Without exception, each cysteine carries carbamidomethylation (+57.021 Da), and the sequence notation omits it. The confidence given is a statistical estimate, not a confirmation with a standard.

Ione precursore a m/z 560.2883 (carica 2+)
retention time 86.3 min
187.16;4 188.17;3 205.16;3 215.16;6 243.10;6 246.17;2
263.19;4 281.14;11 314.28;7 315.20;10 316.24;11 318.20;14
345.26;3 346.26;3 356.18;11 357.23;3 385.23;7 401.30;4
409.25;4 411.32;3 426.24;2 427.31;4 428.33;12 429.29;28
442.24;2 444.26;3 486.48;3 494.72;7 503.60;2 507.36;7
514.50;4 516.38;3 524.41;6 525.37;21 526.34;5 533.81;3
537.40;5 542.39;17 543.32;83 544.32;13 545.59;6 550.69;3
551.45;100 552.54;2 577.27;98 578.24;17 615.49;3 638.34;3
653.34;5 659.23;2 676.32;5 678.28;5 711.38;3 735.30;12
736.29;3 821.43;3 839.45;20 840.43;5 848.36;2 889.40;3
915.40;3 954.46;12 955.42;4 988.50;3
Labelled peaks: 281.14 y2; 409.25 y3; 577.27 y5; 678.28 y6; 735.30 y7; 848.36 y8; 215.16 b2; 385.23 b4; 442.24 b5; 543.32 b6; 711.38 b8; 839.45 b9; 954.46 b10; 263.19 y2-H2O; 525.37 b6-H2O; 821.43 b9-H2O; 187.16 a2; 551.45 precursor-H2O 2+; 526.34 b6-H2O M+1; 544.32 b6 M+1; 578.24 y5 M+1; 736.29 y7 M+1; 840.43 b9 M+1; 955.42 b10 M+1
Sequence: TIGIGTPAQDF (0.99)
Formula: C50H78N12O17
Theoretical neutral mass: 1118.5608 Da
Share of listed intensity explained: 66%
Bond coverage: 8 of 10
Order taken from the database: T1-I2, P7-A8

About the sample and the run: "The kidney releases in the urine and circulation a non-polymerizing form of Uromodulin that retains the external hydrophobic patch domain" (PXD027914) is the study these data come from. The sample was sourced from Homo sapiens. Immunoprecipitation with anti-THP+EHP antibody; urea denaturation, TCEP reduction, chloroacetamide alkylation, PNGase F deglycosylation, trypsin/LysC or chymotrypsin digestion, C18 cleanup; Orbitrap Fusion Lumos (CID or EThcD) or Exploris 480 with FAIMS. Recorded for this sample: method: Orbitrap Fusion Lumos, chymotrypsin digest, CID. Digested with chymotrypsin. Note that fragmentation was by CID. Fragment masses are of low resolution, good to about 0.5 m/z.